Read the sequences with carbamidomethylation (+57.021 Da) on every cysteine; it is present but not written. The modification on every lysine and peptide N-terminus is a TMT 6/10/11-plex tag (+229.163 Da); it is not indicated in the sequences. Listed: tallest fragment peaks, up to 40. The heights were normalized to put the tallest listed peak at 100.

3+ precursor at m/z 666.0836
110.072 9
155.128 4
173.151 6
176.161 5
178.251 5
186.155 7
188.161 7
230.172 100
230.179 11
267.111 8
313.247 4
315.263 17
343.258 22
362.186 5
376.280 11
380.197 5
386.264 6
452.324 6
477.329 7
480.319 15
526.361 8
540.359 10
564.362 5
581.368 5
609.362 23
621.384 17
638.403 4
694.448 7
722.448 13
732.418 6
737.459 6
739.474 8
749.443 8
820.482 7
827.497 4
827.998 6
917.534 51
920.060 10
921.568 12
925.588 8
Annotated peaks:
  110.072 Imm-H
  230.172 cleaved tag
  267.111 int. HE
  315.263 a1
  343.258 b1
  362.186 int. HEL-H2O
  376.280 y1
  380.197 int. HEL
  452.324 a2
  477.329 y2
  480.319 b2
  526.361 int. KPA
  540.359 b5(2+)
  564.362 y3
  581.368 a3
  609.362 b3
  621.384 y4
  694.448 y9(2+)
  722.448 b4
  732.418 y5-NH3
  737.459 int. HELK
  749.443 y5
  820.482 y6
  827.497 y11(2+)
  827.998 y11(2+) 13C
  917.534 y7
Proposed peptide: LHELKPAQGSTK
Confidence: 0.99
Modifications: only the fixed ones
Chemical formula: C81[13C]12H157N20[15N]3O24
Monoisotopic mass: 1995.2085 Da
Precursor mass error: +10.2 ppm
Matched intensity: 80%
Organism: Desulfitobacterium hafniense
Neutral mass: 1995.229 Da
Stretches of unproven order: none

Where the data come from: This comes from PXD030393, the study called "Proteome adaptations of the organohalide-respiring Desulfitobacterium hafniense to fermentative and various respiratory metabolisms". The sample originates from Desulfitobacterium hafniense DCB-2. Conditions of this sample: strain: DCB-2; material: cells; extract: OFF-Gel peptide fraction; fraction: 12. Protease used: trypsin. The instrument in this experiment was Orbitrap Fusion Lumos; ions were fragmented by HCD.